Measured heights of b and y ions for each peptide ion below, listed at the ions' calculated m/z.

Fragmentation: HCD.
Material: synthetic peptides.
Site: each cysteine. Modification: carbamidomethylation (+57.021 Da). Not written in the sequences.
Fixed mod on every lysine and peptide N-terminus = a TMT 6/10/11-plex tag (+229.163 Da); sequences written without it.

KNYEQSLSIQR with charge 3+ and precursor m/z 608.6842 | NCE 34
peak 175.1190 8749 "y1"
peak 294.2177 2500 "b1++"
peak 351.2392 3750 "b2++"
peak 432.7708 3750 "b3++"
peak 497.2921 9999 "b4++"
peak 503.2936 2500 "y4"
peak 561.3214 6249 "b5++"
peak 604.8374 8749 "b6++"
peak 616.3777 1250 "y5"
peak 661.3795 5000 "b7++"
peak 703.4097 2500 "y6"
peak 704.8954 8749 "b8++"
peak 761.4375 1250 "b9++"
peak 825.4668 3750 "b10++"
peak 831.4683 2500 "y7"

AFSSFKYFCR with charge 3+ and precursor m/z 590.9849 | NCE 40
peak 175.1190 7997 "y1"
peak 301.2073 5097 "b1"
peak 335.1496 1400 "y2"
peak 448.2757 2700 "b2"
peak 482.2180 1500 "y3"
peak 501.7733 300 "y5++"
peak 535.3077 2199 "b3"
peak 563.8367 9999 "b6++"
peak 575.3074 400 "y6++"
peak 618.8235 1000 "y7++"
peak 622.3398 3798 "b4"
peak 645.2814 1600 "y4"
peak 645.3683 3300 "b7++"
peak 662.3395 1300 "y8++"
peak 718.9026 1000 "b8++"
peak 735.8737 2600 "y9++"
peak 769.4082 1899 "b5"
peak 1002.5392 500 "y5"
peak 1236.6396 700 "y7"
peak 1323.6718 700 "y8"
peak 1470.7401 400 "y9"

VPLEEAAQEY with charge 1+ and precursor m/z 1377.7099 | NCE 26
peak 329.2386 6000 "b1"
peak 426.2914 200 "b2"
peak 439.1823 100 "y3"
peak 539.3754 1400 "b3"
peak 581.2566 100 "y5"
peak 668.4180 3100 "b4"
peak 710.2991 200 "y6"
peak 797.4606 4699 "b5"
peak 839.3417 200 "y7"
peak 868.4977 4899 "b6"
peak 939.5349 7201 "b7"
peak 1049.4786 9999 "y9"
peak 1067.5934 7699 "b8"
peak 1196.6360 9799 "b9"

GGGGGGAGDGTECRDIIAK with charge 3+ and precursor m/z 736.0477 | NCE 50
peak 287.1917 3000 "b1"
peak 344.2131 1999 "b2"
peak 376.2757 5600 "y1"
peak 401.2346 1999 "b3"
peak 447.3128 7201 "y2"
peak 458.2561 2400 "b4"
peak 472.8082 200 "y6++"
peak 515.2775 3401 "b5"
peak 552.8235 500 "y7++"
peak 560.3969 3401 "y3"
peak 572.2990 9999 "b6"
peak 643.3361 3501 "b7"
peak 673.4810 1200 "y4"
peak 696.3793 300 "y10++"
peak 700.3575 2300 "b8"
peak 709.8176 100 "b14++"
peak 767.3311 800 "b15++"
peak 788.5079 900 "y5"
peak 815.3845 6298 "b9"
peak 872.4059 1899 "b10"
peak 973.4537 700 "b11"
peak 1102.4962 700 "b12"

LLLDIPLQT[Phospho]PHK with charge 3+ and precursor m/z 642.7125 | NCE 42
peak 257.1710 2600 "y2++"
peak 305.6974 1600 "y3++"
peak 343.2543 2099 "b1"
peak 376.2757 4799 "y1"
peak 456.3383 1700 "b2"
peak 513.3347 2099 "y2"
peak 569.4224 900 "b3"
peak 610.3874 3100 "y3"
peak 684.4493 9999 "b4"
peak 797.5334 3100 "b5"
peak 894.5862 200 "b6"
peak 1007.6702 200 "b7"

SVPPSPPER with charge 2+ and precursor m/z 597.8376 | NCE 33
peak 175.1190 3798 "y1"
peak 317.2022 3701 "b1"
peak 390.2060 1000 "y7++"
peak 401.2143 100 "y3"
peak 416.2707 9999 "b2"
peak 498.2671 1100 "y4"
peak 513.3234 400 "b3"
peak 585.2991 200 "y5"
peak 682.3519 1000 "y6"
peak 697.4082 2900 "b5"
peak 779.4046 8798 "y7"
peak 878.4730 1100 "y8"
peak 1020.5563 900 "b8"

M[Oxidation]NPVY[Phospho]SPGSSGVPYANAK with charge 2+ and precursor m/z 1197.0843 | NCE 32
peak 376.2757 2500 "y1"
peak 377.2056 1500 "b1"
peak 447.3128 1600 "y2"
peak 491.2485 2600 "b2"
peak 561.3558 1800 "y3"
peak 588.3013 200 "b3"
peak 632.3929 1600 "y4"
peak 687.3697 1200 "b4"
peak 795.4562 300 "y5"
peak 892.5090 9999 "y6"
peak 930.3994 1600 "b5"
peak 951.9636 300 "y16++"
peak 991.5774 400 "y7"
peak 1008.9851 300 "y17++"
peak 1017.4314 1400 "b6"
peak 1048.5989 1000 "y8"
peak 1135.6309 700 "y9"
peak 1171.5056 200 "b8"
peak 1222.6630 600 "y10"
peak 1279.6843 400 "y11"
peak 1376.7372 3100 "y12"
peak 1402.5912 400 "b11"
peak 1463.7692 1500 "y13"
peak 1501.6595 1000 "b12"
peak 1706.7988 500 "y14"
peak 1902.9200 700 "y16"

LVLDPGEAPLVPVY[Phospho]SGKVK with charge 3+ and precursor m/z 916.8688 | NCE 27
peak 343.2543 1100 "b1"
peak 376.2757 1200 "y1"
peak 442.3227 700 "b2"
peak 475.3441 500 "y2"
peak 555.4067 600 "b3"
peak 670.4337 6298 "b4"
peak 708.4068 9999 "y8++"
peak 757.9410 1200 "y9++"
peak 863.0095 2800 "y11++"
peak 898.5280 1100 "y12++"
peak 953.5505 1000 "b7"
peak 1024.5876 2400 "b8"
peak 1040.0864 6801 "y15++"
peak 1097.5999 500 "y16++"
peak 1154.1420 500 "y17++"
peak 1187.1654 400 "b18++"
peak 1234.7245 600 "b10"
peak 1333.7928 2300 "b11"
peak 1415.8064 2600 "y8"

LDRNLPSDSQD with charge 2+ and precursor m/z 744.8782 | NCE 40
peak 134.0448 700 "y1"
peak 262.1034 700 "y2"
peak 343.2543 1100 "b1"
peak 349.1354 300 "y3"
peak 421.2583 800 "b5++"
peak 458.2812 2900 "b2"
peak 469.7847 600 "b6++"
peak 513.3007 800 "b7++"
peak 570.8141 9999 "b8++"
peak 614.3302 800 "b9++"
peak 648.2471 1500 "y6"
peak 678.3595 500 "b10++"
peak 728.4252 800 "b4"
peak 841.5093 600 "b5"
peak 1031.4752 1000 "y9"
peak 1140.6211 1000 "b8"
peak 1146.5022 200 "y10"

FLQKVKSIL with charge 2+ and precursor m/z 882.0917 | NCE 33
peak 377.2386 2700 "b1"
peak 490.3227 1500 "b2"
peak 618.3813 1100 "b3"
peak 637.4340 1000 "y7++"
peak 689.4759 1700 "y4"
peak 693.9761 2600 "y8++"
peak 716.4864 4199 "b6++"
peak 760.0024 5497 "b7++"
peak 788.5443 1899 "y5"
peak 816.5444 9999 "b8++"
peak 975.6392 1600 "b4"
peak 1074.7075 1600 "b5"
peak 1145.8022 1200 "y6"
peak 1273.8608 1300 "y7"
peak 1386.9448 800 "y8"